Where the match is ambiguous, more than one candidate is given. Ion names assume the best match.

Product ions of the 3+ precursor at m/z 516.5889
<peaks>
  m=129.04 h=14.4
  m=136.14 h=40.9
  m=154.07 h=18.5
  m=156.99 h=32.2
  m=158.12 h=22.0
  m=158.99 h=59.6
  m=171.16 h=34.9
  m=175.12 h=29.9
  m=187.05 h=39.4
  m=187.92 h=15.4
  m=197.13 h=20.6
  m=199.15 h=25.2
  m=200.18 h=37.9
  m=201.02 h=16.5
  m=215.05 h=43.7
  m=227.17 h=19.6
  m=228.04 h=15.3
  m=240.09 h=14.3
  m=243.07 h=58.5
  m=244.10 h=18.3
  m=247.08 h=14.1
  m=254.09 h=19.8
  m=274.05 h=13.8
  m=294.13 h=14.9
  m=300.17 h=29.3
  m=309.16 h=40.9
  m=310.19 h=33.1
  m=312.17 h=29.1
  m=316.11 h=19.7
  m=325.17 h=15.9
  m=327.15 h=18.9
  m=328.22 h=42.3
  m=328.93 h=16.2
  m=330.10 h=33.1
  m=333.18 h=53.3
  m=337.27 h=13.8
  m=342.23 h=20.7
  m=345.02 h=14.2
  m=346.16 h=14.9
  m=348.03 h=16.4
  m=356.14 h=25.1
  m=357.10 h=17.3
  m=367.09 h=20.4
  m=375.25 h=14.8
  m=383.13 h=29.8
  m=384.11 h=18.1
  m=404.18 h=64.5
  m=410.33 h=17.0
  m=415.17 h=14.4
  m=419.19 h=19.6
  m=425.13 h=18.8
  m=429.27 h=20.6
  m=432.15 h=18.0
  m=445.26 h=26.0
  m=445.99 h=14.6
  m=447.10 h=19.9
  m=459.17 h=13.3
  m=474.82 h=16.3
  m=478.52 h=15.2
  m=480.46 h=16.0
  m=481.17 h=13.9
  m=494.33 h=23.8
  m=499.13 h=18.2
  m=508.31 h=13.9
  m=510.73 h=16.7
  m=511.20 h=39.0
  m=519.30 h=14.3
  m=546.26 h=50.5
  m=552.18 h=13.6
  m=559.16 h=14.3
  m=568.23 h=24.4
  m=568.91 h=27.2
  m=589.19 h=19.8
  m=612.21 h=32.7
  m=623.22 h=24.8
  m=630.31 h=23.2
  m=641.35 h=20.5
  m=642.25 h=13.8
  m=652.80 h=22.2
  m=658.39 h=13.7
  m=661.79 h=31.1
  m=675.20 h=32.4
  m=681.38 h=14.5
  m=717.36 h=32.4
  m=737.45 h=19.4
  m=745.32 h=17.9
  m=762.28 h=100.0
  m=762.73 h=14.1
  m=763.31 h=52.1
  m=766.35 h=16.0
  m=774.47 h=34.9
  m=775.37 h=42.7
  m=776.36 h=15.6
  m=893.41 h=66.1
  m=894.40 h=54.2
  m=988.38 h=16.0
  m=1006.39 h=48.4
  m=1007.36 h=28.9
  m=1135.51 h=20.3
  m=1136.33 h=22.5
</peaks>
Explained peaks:
m/z 762.28: y(6)
m/z 893.41: y(7)
m/z 158.99: a(2)
m/z 546.26: y(4)
m/z 1006.39: y(8)
m/z 328.22: b(6)++
m/z 136.14: Y immonium
m/z 187.05: b(2)
m/z 675.20: y(5)
m/z 717.36: y(12)++
m/z 156.99: y(1)-H2O or y(2)++
m/z 175.12: y(1)
m/z 383.13: y(3)
m/z 300.17: b(3)
m/z 312.17: y(2)
m/z 1007.36: y(8) isotope
m/z 568.23: y(9)++
m/z 1135.51: y(9)
m/z 447.10: y(7)++
m/z 510.73: prec-H2O+++
m/z 294.13: y(2)-H2O
m/z 681.38: y(11)++
Putative IDs:
* DALIELMSEYAHR [very high]
Theoretical neutral mass: 1546.7450 Da; Precursor error: -0.1 ppm; Share of listed intensity explained: 31%; Bonds covered: 12 of 12; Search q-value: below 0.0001; Stretches of unproven order: none

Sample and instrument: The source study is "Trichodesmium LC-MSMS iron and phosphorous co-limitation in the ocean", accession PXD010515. Organism(s): Trichodesmium erythraeum IMS101. The sample: strain: IMS101. Protease: trypsin. The peptides were measured on Orbitrap Fusion. Fragment tolerance: 0.5 m/z.